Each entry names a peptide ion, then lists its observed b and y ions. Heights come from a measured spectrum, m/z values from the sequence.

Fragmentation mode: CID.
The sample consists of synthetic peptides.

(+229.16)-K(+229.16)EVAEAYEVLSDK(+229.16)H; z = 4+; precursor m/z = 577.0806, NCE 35
257.171	7	y2 2+
294.218	2	b1 2+
314.684	2	y3 2+
358.200	13	y4 2+
407.222	2	y8 3+
408.273	3	b3 2+
414.742	8	y5 2+
430.901	2	y9 3+
443.792	4	b4 2+
464.277	7	y6 2+
473.915	6	y10 3+
497.594	2	y11 3+
508.313	9	b5 2+
513.335	12	y2
528.798	7	y7 2+
543.832	21	b6 2+
587.428	3	b1
610.330	4	y8 2+
625.363	14	b7 2+
628.362	8	y3
645.848	4	y9 2+
689.885	100	b8 2+
710.370	5	y10 2+
715.394	24	y4
716.471	33	b2
717.415	75	b13 3+
739.419	58	b9 2+
745.888	3	y11 2+
795.961	11	b10 2+
828.478	8	y5
839.477	3	b11 2+
886.576	2	b4
896.990	13	b12 2+
927.546	1	y6

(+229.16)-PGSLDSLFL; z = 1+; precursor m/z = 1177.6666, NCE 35
384.244	2	b2
471.276	7	b3
584.361	11	b4
699.387	100	b5
786.419	40	b6
899.504	76	b7
1046.572	91	b8

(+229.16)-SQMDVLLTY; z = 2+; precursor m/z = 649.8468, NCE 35
283.129	62	y2
396.213	14	y3
509.297	100	y4
790.397	33	b5
903.481	48	b6
1016.565	95	b7

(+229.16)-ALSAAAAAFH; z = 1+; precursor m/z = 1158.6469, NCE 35
414.291	4	b2
501.323	9	b3
572.361	15	b4
587.294	1	y6
643.398	31	b5
658.331	1	y7
714.435	48	b6
745.363	2	y8
785.472	70	b7
856.509	100	b8
858.447	3	y9
1003.577	63	b9

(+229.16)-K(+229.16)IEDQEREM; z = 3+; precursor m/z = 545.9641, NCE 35
294.218	10	b1 2+
350.760	6	b2 2+
415.281	18	b3 2+
435.202	16	y3
472.794	100	b4 2+
525.232	57	y8 2+
564.245	2	y4
587.428	14	b1
601.345	41	b6 2+
679.396	2	b7 2+
692.303	47	y5
807.330	8	y6
936.373	4	y7
1049.457	4	y8

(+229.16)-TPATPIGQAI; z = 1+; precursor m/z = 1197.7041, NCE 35
499.308	16	b3
598.356	31	y6
600.355	57	b4
697.408	1	b5
699.404	13	y7
810.492	34	b6
867.493	100	y9
995.572	57	b8
1066.609	81	b9

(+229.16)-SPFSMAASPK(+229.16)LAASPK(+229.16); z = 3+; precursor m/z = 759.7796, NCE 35
316.202	3	y4 2+
317.202	18	b1
376.276	12	y1
473.328	41	y2
560.361	17	y3
561.323	6	b3
586.892	2	y7 2+
631.398	20	y4
635.418	53	y8 2+
648.355	10	b4
678.934	20	y9 2+
702.435	27	y5
714.453	15	y10 2+
731.910	25	b10 2+
749.971	14	y11 2+
779.396	12	b5
788.452	29	b11 2+
815.519	25	y6
823.971	38	b12 2+
850.433	16	b6
859.008	37	y13 2+
903.005	41	b14 2+
921.470	18	b7
932.542	5	y14 2+
951.532	2	b15 2+
981.068	100	y15 2+
1008.502	23	b8
1172.777	2	y7
1269.829	11	y8
1356.861	3	y9
1427.899	2	y10
1498.936	1	y11
1805.003	3	b14

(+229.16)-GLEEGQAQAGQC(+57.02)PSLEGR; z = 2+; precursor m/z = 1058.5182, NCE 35
361.183	3	y3
400.276	15	b2
474.267	6	y4
502.235	2	y9 2+
529.318	44	b3
561.299	4	y5
658.352	100	y6
715.382	17	b5
818.383	35	y7
843.441	57	b6
914.478	41	b7
915.426	9	y17 2+
946.441	7	y8
1003.463	52	y9
1042.537	46	b8
1074.500	43	y10
1113.574	35	b9
1170.595	14	b10
1202.558	26	y11
1273.595	43	y12
1298.654	37	b11
1401.654	10	y13
1458.684	99	b12
1555.737	2	b13
1587.718	31	y15
1642.769	6	b14
1716.761	15	y16
1755.853	6	b15
1829.845	5	y17
1884.896	21	b16
1941.917	11	b17